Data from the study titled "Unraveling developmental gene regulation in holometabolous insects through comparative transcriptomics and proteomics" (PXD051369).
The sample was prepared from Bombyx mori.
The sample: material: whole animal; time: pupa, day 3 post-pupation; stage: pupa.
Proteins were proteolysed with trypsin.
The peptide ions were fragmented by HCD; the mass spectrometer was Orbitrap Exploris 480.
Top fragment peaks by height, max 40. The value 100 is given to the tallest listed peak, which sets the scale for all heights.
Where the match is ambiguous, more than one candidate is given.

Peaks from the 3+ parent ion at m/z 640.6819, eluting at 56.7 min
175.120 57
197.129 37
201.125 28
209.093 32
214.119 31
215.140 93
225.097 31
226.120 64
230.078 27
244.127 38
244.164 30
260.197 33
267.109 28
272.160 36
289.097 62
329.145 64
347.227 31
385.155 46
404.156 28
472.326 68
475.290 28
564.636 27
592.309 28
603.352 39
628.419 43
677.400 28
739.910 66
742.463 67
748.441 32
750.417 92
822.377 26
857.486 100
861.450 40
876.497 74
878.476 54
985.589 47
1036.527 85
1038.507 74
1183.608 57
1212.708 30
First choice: VNDIHENIKDNGVLIAR, 0.99
Error: +0.7 ppm
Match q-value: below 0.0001
Protein match: Alanine--glyoxylate aminotransferase 2, mitochondrial (A0A8R1WNA8)
Residues: 426-442
Protein's organism: Bombyx mori
Observed mass: 1919.024 Da
Order taken from the database: V1-N2, H5-E6, G12-V13, L14-A16
Explained peaks: 175.12: y1 | 472.33: y4 | 628.42: y6 | 742.46: y7 | 857.49: y8 | 985.59: y9 | 1212.71: y11 | 739.91: y13 2+ | 214.12: b2 | 329.15: b3 | 822.38: b7
Likely also present: ELC(cam)QFQQSIK [z=2] - 260.20: y2 | 475.29: y4 | 603.35: y5 | 750.42: y6 | 878.48: y7 | 1038.51: y8